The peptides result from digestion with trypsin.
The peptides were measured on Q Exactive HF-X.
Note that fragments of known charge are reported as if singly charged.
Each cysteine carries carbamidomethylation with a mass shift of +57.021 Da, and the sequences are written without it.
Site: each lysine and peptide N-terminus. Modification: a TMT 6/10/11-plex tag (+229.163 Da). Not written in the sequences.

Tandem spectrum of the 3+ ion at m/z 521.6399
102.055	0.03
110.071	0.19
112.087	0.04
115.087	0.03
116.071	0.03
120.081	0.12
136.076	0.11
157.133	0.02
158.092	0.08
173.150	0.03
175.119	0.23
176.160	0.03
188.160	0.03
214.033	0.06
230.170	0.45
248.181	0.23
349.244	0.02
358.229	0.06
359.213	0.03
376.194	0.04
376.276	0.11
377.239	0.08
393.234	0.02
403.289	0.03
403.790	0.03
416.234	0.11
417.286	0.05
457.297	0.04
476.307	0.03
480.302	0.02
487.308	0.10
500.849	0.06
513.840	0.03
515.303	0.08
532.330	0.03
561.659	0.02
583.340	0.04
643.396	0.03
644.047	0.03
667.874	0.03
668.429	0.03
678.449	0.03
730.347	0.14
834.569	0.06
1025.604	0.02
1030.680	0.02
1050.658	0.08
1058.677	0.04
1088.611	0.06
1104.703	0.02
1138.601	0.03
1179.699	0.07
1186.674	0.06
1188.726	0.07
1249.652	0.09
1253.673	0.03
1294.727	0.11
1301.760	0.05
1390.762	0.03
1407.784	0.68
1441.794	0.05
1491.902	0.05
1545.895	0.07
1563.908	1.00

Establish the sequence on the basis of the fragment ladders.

The 3+ precursor at m/z 521.6399 corresponds to a neutral mass of 1561.898 Da.

y series from the C-terminal end, starting value H2O + H+ (19.018):
y1 175.119: +156.101 = R
y3 376.194: +201.075 = a mass that would fit N + S
y(n) 730.347: +354.153 = a stretch of undetermined residues
y(n) 1186.674: +456.327 = a mass that would fit K(+229.16) + V
Last y ion to MH+: 376.23 = F with the terminal +229.16

b series, N-terminal end first, starting from the mass of a proton (1.007):
b1 377.239: +376.232 = F with the terminal +229.16
b2 476.307: +99.068 = V
b(n) 1058.677: +582.370 = a stretch of undetermined residues
b(n) 1301.760: +243.083 = a mass that would fit D + Q, or E + N, or G + W
From the end of the b ladder to the whole peptide (MH+, less water): 243.13 = a mass that would fit R + S

b 476.307 plus y 730.347 differs from the neutral mass plus two protons by 357.26 = K(+229.16)
b 1058.677 plus y 730.347 differs from the neutral mass plus two protons by 225.11 = a mass that would fit P + Q
b 1058.677 plus y 376.194 differs from the neutral mass plus two protons by 129.04 = E
b 1301.760 plus y 376.194 differs from the neutral mass plus two protons by 114.04 = N
b 1301.760 plus y 175.119 differs from the neutral mass plus two protons by 87.03 = S

Partial sequence: FVK<225.11>ENSR.

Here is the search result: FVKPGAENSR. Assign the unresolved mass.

- PGA: calculated 225.111, observed 225.11
Its calculated mass is 1561.898 Da, and the precursor gives 1561.898.

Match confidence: confident, 99%
Peaks accounted for:
102.055	immonium E
112.087	immonium R-NH3
120.081	immonium F
158.092	y1-NH3
175.119	y1
230.170	tag ion
349.244	a1
376.194	y3
377.239	b1
417.286	b3²⁺
457.297	b4-NH3²⁺
476.307	b2
730.347	y7
1030.680	a6
1058.677	b6
1186.674	y9
1301.760	b8